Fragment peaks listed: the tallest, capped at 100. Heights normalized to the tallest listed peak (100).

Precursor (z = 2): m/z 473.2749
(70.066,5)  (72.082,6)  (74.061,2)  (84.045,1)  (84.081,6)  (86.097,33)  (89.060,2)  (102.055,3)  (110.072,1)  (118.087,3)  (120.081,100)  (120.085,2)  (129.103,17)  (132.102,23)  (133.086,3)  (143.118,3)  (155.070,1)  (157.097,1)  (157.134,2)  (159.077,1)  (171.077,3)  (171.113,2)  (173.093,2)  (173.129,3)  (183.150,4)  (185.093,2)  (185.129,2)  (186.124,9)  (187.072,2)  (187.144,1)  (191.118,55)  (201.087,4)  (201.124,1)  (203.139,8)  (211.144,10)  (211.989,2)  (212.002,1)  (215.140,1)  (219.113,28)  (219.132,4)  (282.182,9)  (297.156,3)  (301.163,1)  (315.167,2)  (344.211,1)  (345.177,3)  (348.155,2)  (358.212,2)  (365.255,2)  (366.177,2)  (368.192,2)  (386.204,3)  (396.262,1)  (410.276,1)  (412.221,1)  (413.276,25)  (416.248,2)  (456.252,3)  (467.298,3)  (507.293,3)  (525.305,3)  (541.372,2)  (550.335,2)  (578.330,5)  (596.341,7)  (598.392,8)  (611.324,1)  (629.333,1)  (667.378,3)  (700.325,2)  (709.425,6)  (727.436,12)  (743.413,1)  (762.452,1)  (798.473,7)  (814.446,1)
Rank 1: FAEGKPLAL 99%
Monoisotopic mass: 944.5331 Da
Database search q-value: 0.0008
Protein's organism: Homo sapiens
Measured neutral mass: 944.535 Da
Peak labels: 132.102: y1, 203.139: y2, 413.276: y4, 541.372: y5, 598.392: y6, 727.436: y7, 798.473: y8, 219.113: b2, 348.155: b3, 743.413: b7, 814.446: b8, 185.129: y2-18, 709.425: y7-18, 191.118: a2, 159.077: int(EG-28), 173.093: int(AE-28), 183.150: int(PL-28), 186.124: int(GK), 187.072: int(EG), 201.087: int(AE), 211.144: int(PL), 282.182: int(PLA), 297.156: int(EGK-18), 315.167: int(EGK), 386.204: int(AEGK), 396.262: int(GKPL), 410.276: int(KPLA), 412.221: int(EGKP), 70.066: imm(P), 84.045: imm(E-18), 84.081: imm(K-17), 86.097: imm(L/I), 102.055: imm(E), 120.081: imm(F)

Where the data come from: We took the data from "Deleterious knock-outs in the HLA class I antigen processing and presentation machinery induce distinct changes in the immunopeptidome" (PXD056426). The origin of the sample is Homo sapiens. The study examines how knocking out single genes of the HLA class I antigen processing and presentation machinery (B2M, TAP1, TAP2, TAPBP, IRF2, PDIA3, ERAP1, GANAB, SPPL3, CANX, CALR) in isogenic HAP1 cells changes the presented immunopeptidome compared with wild type cells. Three biological replicates per clone were immunoprecipitated for HLA-I peptides and measured by DDA and DIA, alongside shotgun proteomics. Recorded for this sample: strain: HAP1; material: cultured cells; extract: HLA class I immunopeptides (W6/32 immunoprecipitation). Was there a digestion step? No, the peptides were measured without protease treatment. Instrument used: Q Exactive HF. Fragmentation used: HCD.